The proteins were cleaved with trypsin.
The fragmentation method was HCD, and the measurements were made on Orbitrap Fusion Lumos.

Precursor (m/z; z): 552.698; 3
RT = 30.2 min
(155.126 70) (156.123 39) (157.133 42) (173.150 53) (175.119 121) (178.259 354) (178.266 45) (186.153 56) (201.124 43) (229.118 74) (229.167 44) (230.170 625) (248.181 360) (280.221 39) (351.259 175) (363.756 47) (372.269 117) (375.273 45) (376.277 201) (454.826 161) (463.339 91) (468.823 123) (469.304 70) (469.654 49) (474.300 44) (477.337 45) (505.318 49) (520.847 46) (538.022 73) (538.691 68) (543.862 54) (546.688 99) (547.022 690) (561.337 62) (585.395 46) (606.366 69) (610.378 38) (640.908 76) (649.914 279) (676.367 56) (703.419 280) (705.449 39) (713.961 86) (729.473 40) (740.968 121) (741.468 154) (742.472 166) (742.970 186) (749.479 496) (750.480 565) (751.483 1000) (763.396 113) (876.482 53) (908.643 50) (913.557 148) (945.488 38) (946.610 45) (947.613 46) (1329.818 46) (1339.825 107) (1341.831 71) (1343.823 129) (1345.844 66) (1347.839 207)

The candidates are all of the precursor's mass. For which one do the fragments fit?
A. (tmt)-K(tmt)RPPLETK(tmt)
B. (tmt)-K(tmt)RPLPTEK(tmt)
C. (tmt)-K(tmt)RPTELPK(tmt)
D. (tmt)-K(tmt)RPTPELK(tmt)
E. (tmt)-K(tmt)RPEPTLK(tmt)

Final answer: B, (tmt)-K(tmt)RPLPTEK(tmt).

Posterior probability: 99%
Peak labels:
parent-17^3+	547.022
cleaved tag	230.170
y4	703.419
y1	376.277
y6	913.557
b4-17^2+	468.823
b2^2+	372.269
b7^2+	640.908
y3	606.366
y2	505.318
b2-17^2+	363.756
b4^2+	477.337